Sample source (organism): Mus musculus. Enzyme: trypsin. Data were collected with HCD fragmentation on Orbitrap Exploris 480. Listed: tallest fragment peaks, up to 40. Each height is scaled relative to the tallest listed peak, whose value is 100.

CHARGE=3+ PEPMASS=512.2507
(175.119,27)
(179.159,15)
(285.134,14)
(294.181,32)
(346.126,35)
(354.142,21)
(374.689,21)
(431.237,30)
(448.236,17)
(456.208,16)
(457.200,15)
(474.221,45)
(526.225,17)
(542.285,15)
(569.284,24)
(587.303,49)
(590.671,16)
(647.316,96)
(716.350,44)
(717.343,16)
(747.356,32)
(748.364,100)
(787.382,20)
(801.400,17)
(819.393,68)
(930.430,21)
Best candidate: KTEDLEATSEHFK
ID confidence: confident
Alternative assignments: -
Modifications: none
Monoisotopic mass: 1533.7311 Da
Precursor error: -0.5 ppm
Bonds covered: 7 of 12
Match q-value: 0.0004
Protein match: Vesicle-associated membrane protein 8 (Vamp8, O70404)
Position in protein: 47-59
Protein's organism: Mus musculus
Observed mass: 1533.730 Da
Order taken from the database: K1-D4, S9-E10, F12-K13
Fragment ions:
- y2, 294.181
- y3, 431.237
- y5, 647.316
- y6, 748.364
- y6^2, 374.689
- y7, 819.393
- b4, 474.221
- b5, 587.303
- b6, 716.350
- b7, 787.382
- y7-H2O, 801.400
- y8-H2O, 930.430
- b4-H2O, 456.208
- b4-NH3, 457.200
- b5-H2O, 569.284
- internal HF, 285.134
- internal TED, 346.126
- internal SEH, 354.142